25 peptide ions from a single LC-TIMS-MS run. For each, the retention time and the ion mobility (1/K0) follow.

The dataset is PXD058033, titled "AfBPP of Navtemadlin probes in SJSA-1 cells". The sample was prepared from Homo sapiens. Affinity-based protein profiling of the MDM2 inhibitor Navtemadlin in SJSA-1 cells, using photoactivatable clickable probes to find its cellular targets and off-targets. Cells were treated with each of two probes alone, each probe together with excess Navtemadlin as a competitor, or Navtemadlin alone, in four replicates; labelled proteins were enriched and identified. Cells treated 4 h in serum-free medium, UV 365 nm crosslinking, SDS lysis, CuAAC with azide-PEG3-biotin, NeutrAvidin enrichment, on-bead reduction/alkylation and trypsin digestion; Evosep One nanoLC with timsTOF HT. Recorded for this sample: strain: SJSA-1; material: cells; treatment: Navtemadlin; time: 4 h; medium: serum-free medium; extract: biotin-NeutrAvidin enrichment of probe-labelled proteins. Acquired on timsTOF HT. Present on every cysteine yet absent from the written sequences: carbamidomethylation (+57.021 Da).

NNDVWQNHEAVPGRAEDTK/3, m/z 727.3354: 6.7 min, 1/K0 0.924
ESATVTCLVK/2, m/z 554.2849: 7.9 min, 1/K0 0.908
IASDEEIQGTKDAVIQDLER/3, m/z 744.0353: 14.2 min, 1/K0 0.917
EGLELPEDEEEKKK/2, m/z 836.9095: 7.0 min, 1/K0 1.108
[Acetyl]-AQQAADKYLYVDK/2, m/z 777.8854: 10.9 min, 1/K0 1.119
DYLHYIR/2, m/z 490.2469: 9.4 min, 1/K0 0.895
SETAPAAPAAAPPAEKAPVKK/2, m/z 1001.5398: 5.0 min, 1/K0 1.187
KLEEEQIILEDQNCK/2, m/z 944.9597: 9.3 min, 1/K0 1.164
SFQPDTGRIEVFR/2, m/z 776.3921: 10.2 min, 1/K0 1.113
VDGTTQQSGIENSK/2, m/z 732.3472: 3.5 min, 1/K0 0.991
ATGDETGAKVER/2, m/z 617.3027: 2.6 min, 1/K0 0.891
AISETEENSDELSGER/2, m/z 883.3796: 6.1 min, 1/K0 1.117
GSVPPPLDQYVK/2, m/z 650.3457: 12.6 min, 1/K0 0.947
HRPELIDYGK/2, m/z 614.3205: 6.4 min, 1/K0 0.947
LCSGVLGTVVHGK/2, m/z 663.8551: 8.7 min, 1/K0 1.032
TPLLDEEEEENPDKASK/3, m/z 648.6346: 7.7 min, 1/K0 0.937
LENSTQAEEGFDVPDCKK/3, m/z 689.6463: 7.7 min, 1/K0 0.972
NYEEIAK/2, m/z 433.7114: 4.8 min, 1/K0 0.852
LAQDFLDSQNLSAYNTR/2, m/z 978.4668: 14.1 min, 1/K0 1.209
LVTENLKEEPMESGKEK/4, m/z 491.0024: 6.9 min, 1/K0 0.872
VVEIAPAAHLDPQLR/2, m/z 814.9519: 12.0 min, 1/K0 1.195
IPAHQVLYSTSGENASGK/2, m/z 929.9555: 6.8 min, 1/K0 1.157
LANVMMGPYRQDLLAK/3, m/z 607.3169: 14.0 min, 1/K0 0.890
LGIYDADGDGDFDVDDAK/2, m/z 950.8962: 13.7 min, 1/K0 1.171
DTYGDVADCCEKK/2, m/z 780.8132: 4.6 min, 1/K0 1.085